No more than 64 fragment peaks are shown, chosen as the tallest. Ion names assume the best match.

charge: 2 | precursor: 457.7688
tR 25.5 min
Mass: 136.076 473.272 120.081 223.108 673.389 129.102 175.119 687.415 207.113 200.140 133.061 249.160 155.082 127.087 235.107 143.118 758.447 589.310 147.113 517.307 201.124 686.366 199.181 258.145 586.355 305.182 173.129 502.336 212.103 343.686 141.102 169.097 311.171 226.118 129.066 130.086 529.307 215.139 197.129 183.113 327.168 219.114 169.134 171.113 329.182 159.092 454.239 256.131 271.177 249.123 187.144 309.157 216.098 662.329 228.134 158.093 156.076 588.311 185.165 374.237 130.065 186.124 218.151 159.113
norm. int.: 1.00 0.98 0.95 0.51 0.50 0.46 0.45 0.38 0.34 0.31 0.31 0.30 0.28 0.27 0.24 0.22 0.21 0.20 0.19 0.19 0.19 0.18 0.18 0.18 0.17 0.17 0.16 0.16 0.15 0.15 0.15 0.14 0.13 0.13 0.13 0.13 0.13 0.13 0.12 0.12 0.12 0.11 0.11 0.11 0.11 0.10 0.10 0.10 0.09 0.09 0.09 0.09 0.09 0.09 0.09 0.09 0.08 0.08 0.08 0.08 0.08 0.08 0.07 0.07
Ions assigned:
  147.113 y1 +K
  218.151 y2 +A
  305.182 y3 +S
  473.272 y5 +PA
  586.355 y6 +L
  673.389 y7 +S
  129.066 b2 +AG
  329.182 b4 +IS
  129.102 y1-H2O
  130.086 y1-NH3
  200.140 y2-H2O
  201.124 y2-NH3
  228.134 y5-H2O++
  311.171 b4-H2O
  256.131 internal-PAS
  258.145 internal-GIS
  327.168 internal-PASA
Peptide: AGISLPASAK
Est. probability: 99%
Modifications: none
Chemical formula: C40H71N11O13
Calculated mass: 913.5233 Da
Share of listed intensity explained: 30%
Backbone bonds with an ion: 7 of 9
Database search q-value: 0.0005
From protein: Amino acid transporter heavy chain SLC3A2 (Slc3a2, P10852)
Residues: 478-487
Measured neutral mass: 913.523 Da
Residues the ladder does not order: A1-G2, P6-A7

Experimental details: Organism(s): Mus musculus. Conditions of this sample: material: kidney mitochondrial membranes; genotype: wild type; health: healthy; time: age 4-5 weeks. Proteins were subjected to digestion with trypsin. Fragment spectra were generated by HCD and measured on Q Exactive HF.